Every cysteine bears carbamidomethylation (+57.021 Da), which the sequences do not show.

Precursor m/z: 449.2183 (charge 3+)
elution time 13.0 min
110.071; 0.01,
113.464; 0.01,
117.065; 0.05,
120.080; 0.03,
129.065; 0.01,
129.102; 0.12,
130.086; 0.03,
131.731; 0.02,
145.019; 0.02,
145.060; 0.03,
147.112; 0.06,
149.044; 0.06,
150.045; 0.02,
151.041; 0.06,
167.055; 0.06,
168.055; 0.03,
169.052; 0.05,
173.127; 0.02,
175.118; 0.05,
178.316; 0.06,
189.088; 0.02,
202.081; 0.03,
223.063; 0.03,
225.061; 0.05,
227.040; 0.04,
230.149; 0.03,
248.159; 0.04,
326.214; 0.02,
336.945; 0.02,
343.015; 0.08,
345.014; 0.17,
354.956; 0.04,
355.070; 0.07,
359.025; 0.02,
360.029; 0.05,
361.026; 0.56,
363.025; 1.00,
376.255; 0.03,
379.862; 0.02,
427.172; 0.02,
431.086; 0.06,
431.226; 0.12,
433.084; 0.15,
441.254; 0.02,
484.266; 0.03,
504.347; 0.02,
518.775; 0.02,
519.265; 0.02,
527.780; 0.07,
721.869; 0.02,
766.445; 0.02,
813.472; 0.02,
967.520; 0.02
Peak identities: 147.112 = y1+ +K | 376.255 = y3+ +TK | 504.347 = y4+ +K | 326.214 = y5++ +F | 766.445 = y6+ +D | 967.520 = y8+ +SN | 484.266 = y8++ | 527.780 = y9++ +S | 145.060 = b2+ +GS | 129.102 = y1-H2O+ | 130.086 = y1-NH3+ | 518.775 = y9-H2O++ | 519.265 = y9-NH3++ | 117.065 = a2+ | 120.080 = immonium F
What it could be:
  GSM(ox)SSNDFKTKK | 0.90
Modified residues: oxidation on M3
Theoretical neutral mass: 1344.6344 Da
Intensity explained: 16%
Backbone bonds with an ion: 8 of 11
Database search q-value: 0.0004
Measured neutral mass: 1344.633 Da
Order taken from the database: G1-S2, S5-N6, T10-K11

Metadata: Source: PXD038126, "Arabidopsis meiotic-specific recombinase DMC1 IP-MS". The sample derives from Arabidopsis thaliana. The study searched for regulators of the meiotic recombinase DMC1 stability in Arabidopsis by anti-FLAG immunoprecipitation-mass spectrometry of DMC1-FLAG transgenic plants, with empty-vector (FLAG) plants used to remove background interactors. Candidate interactors were analysed for GO enrichment and DMC1 ubiquitination sites were mapped. Recorded for this sample: treatment: anti-FLAG immunoprecipitation. Cleavage enzyme: trypsin. Recorded with HCD fragmentation (instrument: Orbitrap Fusion Lumos).